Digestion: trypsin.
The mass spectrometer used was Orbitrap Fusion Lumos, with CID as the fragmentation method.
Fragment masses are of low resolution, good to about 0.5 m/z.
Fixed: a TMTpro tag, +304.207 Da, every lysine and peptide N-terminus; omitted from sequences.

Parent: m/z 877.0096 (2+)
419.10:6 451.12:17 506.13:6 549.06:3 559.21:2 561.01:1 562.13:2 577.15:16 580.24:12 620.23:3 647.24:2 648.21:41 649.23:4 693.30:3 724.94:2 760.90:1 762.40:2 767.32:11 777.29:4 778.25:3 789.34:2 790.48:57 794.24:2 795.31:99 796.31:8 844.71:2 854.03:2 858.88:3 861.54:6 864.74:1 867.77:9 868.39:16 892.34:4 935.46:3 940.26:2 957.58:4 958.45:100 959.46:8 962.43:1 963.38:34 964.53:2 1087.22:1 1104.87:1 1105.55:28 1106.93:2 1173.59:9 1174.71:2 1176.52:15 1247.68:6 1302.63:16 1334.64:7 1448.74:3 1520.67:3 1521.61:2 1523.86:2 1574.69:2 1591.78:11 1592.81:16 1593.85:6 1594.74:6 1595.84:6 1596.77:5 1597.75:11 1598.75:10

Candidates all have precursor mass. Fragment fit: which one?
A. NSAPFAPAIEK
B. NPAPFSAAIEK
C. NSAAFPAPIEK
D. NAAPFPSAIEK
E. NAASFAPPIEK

Option C: NSAAFPAPIEK. Matched b and y fragment ions: 13 for A, 7 for B, 19 for C, 8 for D and 14 for E.

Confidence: 99%
Assigned peaks: 451.12 [y1], 580.24 [y2], 693.30 [y3], 790.48 [y4], 861.54 [y5], 958.45 [y6], 1105.55 [y7], 1176.52 [y8], 1247.68 [y9], 1334.64 [y10], 419.10 [b1], 506.13 [b2], 577.15 [b3], 648.21 [b4], 795.31 [b5], 892.34 [b6], 963.38 [b7], 1173.59 [b9], 1302.63 [b10], 559.21 [b3-H2O], 777.29 [b5-H2O], 620.23 [a4], 767.32 [a5], 935.46 [a7], 867.77 [p-H2O 2+], 649.23 [b4 isotope], 796.31 [b5 isotope], 959.46 [y6 isotope], 964.53 [b7 isotope], 1174.71 [b9 isotope]